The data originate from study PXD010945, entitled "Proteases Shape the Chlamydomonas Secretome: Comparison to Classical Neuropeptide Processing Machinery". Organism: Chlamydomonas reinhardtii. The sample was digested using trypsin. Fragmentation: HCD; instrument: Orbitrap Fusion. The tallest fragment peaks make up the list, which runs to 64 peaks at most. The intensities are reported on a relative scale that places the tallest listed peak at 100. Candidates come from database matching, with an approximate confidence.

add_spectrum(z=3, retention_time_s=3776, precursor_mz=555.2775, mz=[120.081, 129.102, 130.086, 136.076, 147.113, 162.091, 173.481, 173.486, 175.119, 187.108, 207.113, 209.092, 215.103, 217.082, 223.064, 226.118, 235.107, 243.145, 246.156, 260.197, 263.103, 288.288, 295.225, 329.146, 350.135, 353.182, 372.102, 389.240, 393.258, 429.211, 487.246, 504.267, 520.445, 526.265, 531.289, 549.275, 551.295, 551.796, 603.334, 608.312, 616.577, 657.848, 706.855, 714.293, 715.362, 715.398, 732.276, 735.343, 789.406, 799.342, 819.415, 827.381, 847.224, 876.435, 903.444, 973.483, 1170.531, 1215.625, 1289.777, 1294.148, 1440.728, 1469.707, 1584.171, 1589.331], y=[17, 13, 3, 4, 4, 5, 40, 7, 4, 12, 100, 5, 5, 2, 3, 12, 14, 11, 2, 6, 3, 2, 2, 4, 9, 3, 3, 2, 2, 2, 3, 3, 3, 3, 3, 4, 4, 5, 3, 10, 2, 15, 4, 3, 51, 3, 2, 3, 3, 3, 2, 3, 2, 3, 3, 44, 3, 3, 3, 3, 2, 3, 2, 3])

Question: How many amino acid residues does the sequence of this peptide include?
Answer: Length: 15 residues.

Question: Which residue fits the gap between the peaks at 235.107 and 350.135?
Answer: Taking the difference yields 115.028, in agreement with aspartate (D), residue mass 115.027.

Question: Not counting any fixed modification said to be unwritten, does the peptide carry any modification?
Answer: No.

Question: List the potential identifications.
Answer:
- SFDVNKPGSEVDELK [secure, 99%]

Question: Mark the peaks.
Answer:
- 120.081: imm. F
- 129.102: y1-H2O
- 130.086: y1-NH3
- 147.113: y1
- 187.108: int. DV-CO
- 207.113: a2
- 215.103: int. DV
- 217.082: int. SE
- 235.107: b2
- 243.145: int. NK
- 260.197: y2
- 263.103: int. FD
- 329.146: int. DVN
- 350.135: b3
- 389.240: y3
- 487.246: y9^2
- 504.267: y4
- 526.265: y14^3
- 549.275: p-H2O^3
- 551.295: y10^2
- 551.796: y10^2 M+1
- 603.334: y5
- 608.312: y11^2
- 657.848: y12^2
- 706.855: y13-NH3^2
- 715.362: y13^2
- 819.415: y7
- 876.435: y8
- 973.483: y9
- 1215.625: y11